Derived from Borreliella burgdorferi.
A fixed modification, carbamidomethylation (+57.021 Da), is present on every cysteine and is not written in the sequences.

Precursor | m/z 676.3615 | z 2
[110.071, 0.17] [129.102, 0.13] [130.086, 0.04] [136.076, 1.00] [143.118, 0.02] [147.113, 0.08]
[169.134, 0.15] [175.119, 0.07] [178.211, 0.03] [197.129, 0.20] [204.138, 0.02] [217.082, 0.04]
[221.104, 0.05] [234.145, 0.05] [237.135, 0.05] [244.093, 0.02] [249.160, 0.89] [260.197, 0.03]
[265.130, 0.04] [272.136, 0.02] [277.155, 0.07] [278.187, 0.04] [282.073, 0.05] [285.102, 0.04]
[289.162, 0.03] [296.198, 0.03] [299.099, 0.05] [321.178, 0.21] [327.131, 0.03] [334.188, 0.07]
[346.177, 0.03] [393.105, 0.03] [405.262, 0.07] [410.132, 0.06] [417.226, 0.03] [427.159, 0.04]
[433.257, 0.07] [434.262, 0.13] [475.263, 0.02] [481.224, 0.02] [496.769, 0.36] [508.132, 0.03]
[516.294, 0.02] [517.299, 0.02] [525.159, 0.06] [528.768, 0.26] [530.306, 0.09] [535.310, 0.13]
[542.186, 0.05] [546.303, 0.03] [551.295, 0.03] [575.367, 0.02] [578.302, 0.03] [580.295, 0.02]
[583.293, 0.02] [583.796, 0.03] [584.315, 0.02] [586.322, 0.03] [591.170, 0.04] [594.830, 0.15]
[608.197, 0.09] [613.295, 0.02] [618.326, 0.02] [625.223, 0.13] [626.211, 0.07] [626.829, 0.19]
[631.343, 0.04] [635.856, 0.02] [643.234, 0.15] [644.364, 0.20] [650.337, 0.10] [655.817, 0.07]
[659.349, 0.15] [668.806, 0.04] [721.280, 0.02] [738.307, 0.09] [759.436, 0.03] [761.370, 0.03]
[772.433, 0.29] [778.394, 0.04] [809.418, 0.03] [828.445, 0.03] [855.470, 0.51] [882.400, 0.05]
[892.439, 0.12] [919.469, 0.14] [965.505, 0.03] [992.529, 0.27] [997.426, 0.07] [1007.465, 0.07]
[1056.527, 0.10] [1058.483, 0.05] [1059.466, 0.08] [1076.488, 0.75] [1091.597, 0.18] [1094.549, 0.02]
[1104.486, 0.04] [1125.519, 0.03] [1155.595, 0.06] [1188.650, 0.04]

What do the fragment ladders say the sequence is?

At charge 2+, a precursor m/z of 676.3615 gives a neutral mass of 1350.708 Da.

y series, read from the C-terminus, beginning at water plus a proton (19.018):
y1 175.119: +156.101 = R
y2 289.162: +114.043 = N
y4 530.306: +241.144 = tentatively L/I + Q, order unknown
y5 659.349: +129.043 = E
y6 772.433: +113.084 = L/I
y7 919.469: +147.036 = M(+15.99)
y8 1056.527: +137.058 = H
y9 1155.595: +99.068 = V
End of the y ladder to MH+: 196.12 = tentatively P + V, order unknown

b ladder, read from the N-terminal end, beginning with a proton (1.007):
b2 197.129: +196.122 = tentatively P + V, order unknown
b3 296.198: +99.069 = V
b4 433.257: +137.059 = H
b5 580.295: +147.038 = M(+15.99)

Sequence with mass gaps: [196.122 Da]VHM(ox)LE[241.144 Da]NR. Leu and Ile weigh the same, so both are written L.

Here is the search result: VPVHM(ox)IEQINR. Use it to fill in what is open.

196.122 = VP (calculated 196.121)
241.144 = QI (calculated 241.143)
Calculated mass 1350.708 Da; observed 1350.708 Da.

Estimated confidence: confident
Identified fragments: 855.470 [y7-CH4SO], 496.769 [y8-CH4SO²⁺], 772.433 [y6], 992.529 [y8-CH4SO], 528.768 [y8²⁺], 644.364 [precursor-CH4SO²⁺], 197.129 [b2], 626.829 [y10²⁺], 1091.597 [y9-CH4SO], 110.071 [H immonium], 169.134 [a2], 594.830 [y10-CH4SO²⁺], 659.349 [y5], 919.469 [y7], 1056.527 [y8], 530.306 [y4], 175.119 [y1], 334.188 [PVH internal], 433.257 [b4], 405.262 [a4], 1155.595 [y9], 278.187 [b3-H2O], 1188.650 [y10-CH4SO], 289.162 [y2], 296.198 [b3], 546.303 [y9-CH4SO²⁺], 578.302 [y9²⁺], 272.136 [y2-NH3], 580.295 [b5], 481.224 [PVHM(ox) internal], 516.294 [b5-CH4SO]